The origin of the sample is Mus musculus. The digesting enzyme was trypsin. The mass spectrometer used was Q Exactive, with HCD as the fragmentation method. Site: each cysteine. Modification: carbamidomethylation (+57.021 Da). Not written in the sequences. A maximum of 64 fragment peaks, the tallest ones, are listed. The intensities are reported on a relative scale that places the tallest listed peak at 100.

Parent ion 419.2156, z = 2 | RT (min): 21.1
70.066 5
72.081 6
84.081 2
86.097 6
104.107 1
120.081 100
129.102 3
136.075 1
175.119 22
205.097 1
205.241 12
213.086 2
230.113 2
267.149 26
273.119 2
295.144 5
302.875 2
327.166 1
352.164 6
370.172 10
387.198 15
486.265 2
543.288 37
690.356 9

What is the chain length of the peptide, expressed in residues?
Peptide length = 7 residues.

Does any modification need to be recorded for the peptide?
No reportable modification.

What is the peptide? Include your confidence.
FFGVPDR [99%]

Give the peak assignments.
imm P (70.066) | imm V (72.081) | imm F (120.081) | y1 (175.119) | int FG (205.097) | int PD (213.086) | a2 (267.149) | y2-NH3 (273.119) | b2 (295.144) | b3 (352.164) | y3-NH3 (370.172) | y3 (387.198) | y4 (486.265) | y5 (543.288) | y6 (690.356)

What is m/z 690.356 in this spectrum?
The peak at m/z 690.356 belongs to y6, i.e. the last 6 residues (FGVPDR), charge 1+.

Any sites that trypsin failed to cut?
None were missed.

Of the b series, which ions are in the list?
b2 and b3.